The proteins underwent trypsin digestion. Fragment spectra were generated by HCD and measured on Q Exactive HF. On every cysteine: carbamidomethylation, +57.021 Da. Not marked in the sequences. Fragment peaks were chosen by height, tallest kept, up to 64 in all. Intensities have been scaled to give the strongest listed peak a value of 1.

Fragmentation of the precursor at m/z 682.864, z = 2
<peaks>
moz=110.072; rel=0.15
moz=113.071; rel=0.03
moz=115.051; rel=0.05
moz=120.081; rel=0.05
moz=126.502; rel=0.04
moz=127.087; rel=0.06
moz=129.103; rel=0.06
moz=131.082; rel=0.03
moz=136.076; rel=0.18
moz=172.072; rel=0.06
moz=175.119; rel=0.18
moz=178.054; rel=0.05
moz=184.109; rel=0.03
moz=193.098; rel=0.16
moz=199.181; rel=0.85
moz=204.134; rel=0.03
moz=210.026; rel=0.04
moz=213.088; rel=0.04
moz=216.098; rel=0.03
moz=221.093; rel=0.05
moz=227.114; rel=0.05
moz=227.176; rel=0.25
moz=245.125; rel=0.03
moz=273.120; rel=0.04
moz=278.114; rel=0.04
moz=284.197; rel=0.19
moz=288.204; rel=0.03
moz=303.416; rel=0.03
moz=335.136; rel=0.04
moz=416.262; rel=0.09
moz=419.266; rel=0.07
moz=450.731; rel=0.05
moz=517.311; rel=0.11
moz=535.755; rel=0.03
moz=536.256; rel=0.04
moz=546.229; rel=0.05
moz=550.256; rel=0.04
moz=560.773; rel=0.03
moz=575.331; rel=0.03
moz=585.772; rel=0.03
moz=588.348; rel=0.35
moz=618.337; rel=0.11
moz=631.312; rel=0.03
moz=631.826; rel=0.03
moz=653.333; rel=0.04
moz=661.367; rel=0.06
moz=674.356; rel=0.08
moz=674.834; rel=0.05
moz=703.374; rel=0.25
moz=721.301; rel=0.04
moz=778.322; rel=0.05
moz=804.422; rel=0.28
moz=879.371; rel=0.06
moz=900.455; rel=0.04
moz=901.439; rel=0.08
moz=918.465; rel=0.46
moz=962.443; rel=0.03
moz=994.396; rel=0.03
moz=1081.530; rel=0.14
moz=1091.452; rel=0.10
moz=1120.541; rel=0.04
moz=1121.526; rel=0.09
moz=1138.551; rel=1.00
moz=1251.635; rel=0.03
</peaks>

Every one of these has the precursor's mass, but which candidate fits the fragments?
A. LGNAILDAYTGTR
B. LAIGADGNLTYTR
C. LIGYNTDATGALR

Answer: C

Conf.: 99%
Peak assignments:
175.12 → y1
288.20 → y2
416.26 → y4
517.31 → y5
588.35 → y6
703.37 → y7
804.42 → y8
918.47 → y9
1081.53 → y10
1138.55 → y11
1251.64 → y12
227.18 → b2
284.20 → b3
900.46 → y9-H2O
901.44 → y9-NH3
450.73 → y9-H2O++
1120.54 → y11-H2O
1121.53 → y11-NH3
560.77 → y11-H2O++
199.18 → a2
674.36 → parent-NH3++
193.10 → int(GY-CO)
216.10 → int(NT)
221.09 → int(GY)
278.11 → int(YN)
335.14 → int(GYN)
136.08 → imm. Y